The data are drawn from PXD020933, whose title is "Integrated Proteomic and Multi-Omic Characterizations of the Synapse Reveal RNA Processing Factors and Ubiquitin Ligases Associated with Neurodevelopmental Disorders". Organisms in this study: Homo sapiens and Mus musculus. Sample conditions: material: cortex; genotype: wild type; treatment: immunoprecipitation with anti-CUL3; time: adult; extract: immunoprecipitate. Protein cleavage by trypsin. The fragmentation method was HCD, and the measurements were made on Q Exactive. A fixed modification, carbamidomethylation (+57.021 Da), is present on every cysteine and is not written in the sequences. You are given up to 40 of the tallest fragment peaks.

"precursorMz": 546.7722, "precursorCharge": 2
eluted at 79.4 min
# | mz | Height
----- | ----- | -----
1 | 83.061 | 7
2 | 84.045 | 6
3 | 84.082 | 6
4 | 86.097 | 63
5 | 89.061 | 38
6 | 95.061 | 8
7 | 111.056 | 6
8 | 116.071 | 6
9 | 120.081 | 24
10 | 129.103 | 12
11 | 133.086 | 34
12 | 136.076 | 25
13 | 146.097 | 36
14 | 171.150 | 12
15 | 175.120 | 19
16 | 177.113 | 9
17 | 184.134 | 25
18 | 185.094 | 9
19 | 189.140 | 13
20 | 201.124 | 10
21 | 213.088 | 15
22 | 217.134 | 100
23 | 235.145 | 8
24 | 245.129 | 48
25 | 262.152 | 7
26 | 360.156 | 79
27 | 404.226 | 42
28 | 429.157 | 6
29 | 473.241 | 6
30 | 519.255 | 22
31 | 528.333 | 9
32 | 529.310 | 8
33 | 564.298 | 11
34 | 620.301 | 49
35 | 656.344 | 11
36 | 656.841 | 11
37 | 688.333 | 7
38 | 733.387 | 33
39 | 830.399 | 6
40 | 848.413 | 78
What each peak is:
86.10,Imm-L/I
120.08,Imm-F
146.10,a1
175.12,y1
217.13,a2
245.13,b2
262.15,y2
360.16,b3
404.23,y4
473.24,b4
519.26,y5
620.30,y6
733.39,y7
830.40,y8-H2O
848.41,y8
Candidate: [Delta:H(2)C(2)]-FADLTDAASR
Certainty: favoured
Precursor neutral mass: 1091.530 Da